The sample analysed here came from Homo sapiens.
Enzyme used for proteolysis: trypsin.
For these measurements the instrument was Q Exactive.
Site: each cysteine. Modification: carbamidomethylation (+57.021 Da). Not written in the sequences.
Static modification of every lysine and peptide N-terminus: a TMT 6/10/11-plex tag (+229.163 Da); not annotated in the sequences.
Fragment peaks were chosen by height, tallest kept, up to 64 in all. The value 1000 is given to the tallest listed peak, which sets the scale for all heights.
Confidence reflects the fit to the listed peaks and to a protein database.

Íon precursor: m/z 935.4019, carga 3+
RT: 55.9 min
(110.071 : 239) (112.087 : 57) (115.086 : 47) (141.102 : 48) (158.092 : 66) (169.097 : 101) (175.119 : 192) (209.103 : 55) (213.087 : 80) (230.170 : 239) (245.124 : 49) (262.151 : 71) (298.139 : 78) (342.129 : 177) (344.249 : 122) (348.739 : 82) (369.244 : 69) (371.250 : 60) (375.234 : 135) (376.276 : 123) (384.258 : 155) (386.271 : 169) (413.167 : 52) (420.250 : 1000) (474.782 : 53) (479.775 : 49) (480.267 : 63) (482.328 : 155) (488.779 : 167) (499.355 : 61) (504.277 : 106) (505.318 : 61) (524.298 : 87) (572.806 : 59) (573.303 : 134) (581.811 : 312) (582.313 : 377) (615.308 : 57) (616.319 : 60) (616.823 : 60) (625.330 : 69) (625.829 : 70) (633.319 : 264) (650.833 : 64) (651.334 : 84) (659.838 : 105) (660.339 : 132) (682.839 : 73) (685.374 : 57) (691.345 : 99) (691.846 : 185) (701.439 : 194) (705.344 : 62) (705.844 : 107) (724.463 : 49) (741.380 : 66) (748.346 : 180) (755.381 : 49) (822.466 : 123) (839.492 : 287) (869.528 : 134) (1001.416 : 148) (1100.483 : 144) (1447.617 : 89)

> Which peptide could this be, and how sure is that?
- RLPQDHADSCVVS[Phospho]S[Phospho]DDEELSR (90%)

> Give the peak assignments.
| m/z | ion |
|---|---|
| 110.071 | H immonium |
| 112.087 | R-NH3 immonium |
| 158.092 | y1-NH3 |
| 175.119 | y1 |
| 209.103 | int. HA |
| 230.170 | cleaved tag |
| 245.124 | y2-NH3 |
| 262.151 | y2 |
| 375.234 | y3 |
| 386.271 | b1 |
| 420.250 | b5++ |
| 479.775 | b6-H2O++ |
| 480.267 | b6-NH3++ |
| 482.328 | b2-NH3 |
| 488.779 | b6++ |
| 499.355 | b2 |
| 504.277 | y4 |
| 524.298 | b7++ |
| 572.806 | b8-H2O++ |
| 573.303 | b8-NH3++ |
| 581.811 | b8++ |
| 582.313 | b8++ iso1 |
| 615.308 | y5-H2O |
| 616.319 | b9-H2O++ |
| 616.823 | b9-H2O++ iso1 |
| 625.330 | b9++ |
| 625.829 | b9++ iso1 |
| 633.319 | y5 |
| 705.344 | b10++ |
| 724.463 | b4 |
| 748.346 | y6 |
| 822.466 | b5-NH3 |
| 839.492 | b5 |